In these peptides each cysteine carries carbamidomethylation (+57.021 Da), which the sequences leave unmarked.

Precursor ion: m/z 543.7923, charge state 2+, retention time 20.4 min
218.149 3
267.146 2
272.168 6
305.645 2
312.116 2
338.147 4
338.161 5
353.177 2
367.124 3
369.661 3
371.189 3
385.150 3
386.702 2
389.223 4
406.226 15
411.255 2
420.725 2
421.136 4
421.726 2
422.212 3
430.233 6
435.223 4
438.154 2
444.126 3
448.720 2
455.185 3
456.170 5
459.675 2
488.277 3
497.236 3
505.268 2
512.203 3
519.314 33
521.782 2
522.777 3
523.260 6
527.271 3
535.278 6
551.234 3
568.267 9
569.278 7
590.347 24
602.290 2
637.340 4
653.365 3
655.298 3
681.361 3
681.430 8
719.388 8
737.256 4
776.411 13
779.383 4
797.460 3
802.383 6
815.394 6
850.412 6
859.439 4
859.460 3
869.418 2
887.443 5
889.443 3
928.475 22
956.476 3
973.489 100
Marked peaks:
y2	218.149
y4	406.226
y5	519.314
y6	590.347
y7	719.388
y8	776.411
y9	859.460
y9++	430.233
y10	973.489
b5	497.236
b6	568.267
b7	681.361
y10-NH3	956.476
parent-NH3++	535.278
internal-GEAI	371.189
Possible sequences: {"INT(-h2o)GEAISTAK": 0.90}
Formula: C46H79N13O17
Share of listed intensity explained: 54%
Bonds covered: 8 of 10
Protein: Flagellin FljJ (fljJ, P02969)
Taxon: Caulobacter vibrioides
Neutral mass: 1085.570 Da

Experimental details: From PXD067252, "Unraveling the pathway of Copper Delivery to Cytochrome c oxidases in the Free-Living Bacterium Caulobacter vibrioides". Species sampled: Caulobacter vibrioides NA1000. Sample conditions: strain: NA1000; material: whole cells. The protease used was trypsin. Spectra from timsTOF Pro.